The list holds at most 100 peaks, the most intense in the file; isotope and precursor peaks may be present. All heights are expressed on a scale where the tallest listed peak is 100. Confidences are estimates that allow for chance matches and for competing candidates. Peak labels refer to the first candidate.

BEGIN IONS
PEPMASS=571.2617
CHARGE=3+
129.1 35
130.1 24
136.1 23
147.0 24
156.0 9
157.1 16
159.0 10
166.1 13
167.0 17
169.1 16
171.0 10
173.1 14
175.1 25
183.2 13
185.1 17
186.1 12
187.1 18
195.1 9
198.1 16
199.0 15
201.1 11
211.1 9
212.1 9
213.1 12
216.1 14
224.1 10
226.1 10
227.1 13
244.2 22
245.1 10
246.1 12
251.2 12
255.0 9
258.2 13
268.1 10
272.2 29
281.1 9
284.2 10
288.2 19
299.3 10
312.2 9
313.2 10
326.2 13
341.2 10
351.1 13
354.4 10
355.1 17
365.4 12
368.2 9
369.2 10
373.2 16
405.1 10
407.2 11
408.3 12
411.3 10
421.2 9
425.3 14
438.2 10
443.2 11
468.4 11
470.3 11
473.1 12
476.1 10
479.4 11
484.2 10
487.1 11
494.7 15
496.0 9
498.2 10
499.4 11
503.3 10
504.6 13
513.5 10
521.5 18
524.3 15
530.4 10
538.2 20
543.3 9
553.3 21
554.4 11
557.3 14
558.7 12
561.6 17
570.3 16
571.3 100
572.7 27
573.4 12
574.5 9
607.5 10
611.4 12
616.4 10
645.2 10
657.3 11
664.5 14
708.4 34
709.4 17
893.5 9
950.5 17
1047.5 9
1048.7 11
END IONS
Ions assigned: 175.1 y1, 288.2 y2, 425.3 y3, 611.4 y4, 708.4 y5, 893.5 y8, 950.5 y9, 1047.5 y10, 524.3 y10 2+, 129.1 b2, 216.1 b3, 498.2 b7, 157.1 y1-H2O, 476.1 y9 2+ or y14 3+, 159.0 immonium W, 709.4 y5 iso1
Top hit: AGSAGGPS(ph)PGGGAPWHLR
Chance of being right: 0.95
Runners-up: -
Modified residues: phosphorylation on S8
Molecular formula: C71H107N24O24P
Theoretical neutral mass: 1710.7628 Da
Precursor error: +0.3 ppm
Bond coverage: 11 of 17
Species: Mus musculus
Residues the ladder does not order: A1-G2, A4-P7, G11-A13

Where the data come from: The sample was obtained from Mus musculus. Recorded on Orbitrap Fusion Lumos. Low-resolution MS/MS; allow 0.5 m/z on fragment masses.